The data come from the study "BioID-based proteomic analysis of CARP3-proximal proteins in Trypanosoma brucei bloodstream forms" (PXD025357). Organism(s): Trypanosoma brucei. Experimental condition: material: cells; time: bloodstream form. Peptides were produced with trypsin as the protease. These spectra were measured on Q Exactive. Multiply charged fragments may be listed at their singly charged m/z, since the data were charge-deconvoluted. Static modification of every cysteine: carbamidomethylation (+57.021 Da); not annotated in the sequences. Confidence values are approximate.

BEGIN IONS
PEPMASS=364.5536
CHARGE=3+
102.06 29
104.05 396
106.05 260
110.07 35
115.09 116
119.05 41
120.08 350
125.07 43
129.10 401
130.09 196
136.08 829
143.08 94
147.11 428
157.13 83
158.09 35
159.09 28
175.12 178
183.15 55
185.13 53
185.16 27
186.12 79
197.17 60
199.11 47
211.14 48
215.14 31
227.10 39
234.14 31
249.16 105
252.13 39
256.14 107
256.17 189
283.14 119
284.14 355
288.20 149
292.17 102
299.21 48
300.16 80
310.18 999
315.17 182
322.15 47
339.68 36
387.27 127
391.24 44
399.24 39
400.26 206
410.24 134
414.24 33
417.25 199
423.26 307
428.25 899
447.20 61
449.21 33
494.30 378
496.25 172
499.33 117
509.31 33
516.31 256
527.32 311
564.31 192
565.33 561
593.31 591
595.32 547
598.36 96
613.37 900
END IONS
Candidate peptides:
* KGELVAALYK	very strong, 99%
Theoretical neutral mass: 1090.6386 Da
Mass error: +0.3 ppm
Explained intensity: 53%
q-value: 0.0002
Source protein: Uncharacterized protein (Tb11.01.5780, Q382B8)
Residues: 744-753
Neutral mass: 1090.639 Da
Ion assignments: Imm-E at 102.06, int AA-CO at 115.09, y1-H2O at 129.10, y1-NH3 at 130.09, Imm-Y at 136.08, int AA at 143.08, y1 at 147.11, int AL-CO at 157.13, int AL at 185.13, b2 at 186.12, int AAL at 256.17, y2-H2O at 292.17, int GEL at 300.16, y2 at 310.18, b3 at 315.17, a4 at 400.26, b4-H2O at 410.24, y3 at 423.26, b4 at 428.25, y4 at 494.30, b5-H2O at 509.31, b5 at 527.32, y5 at 565.33, b6 at 598.36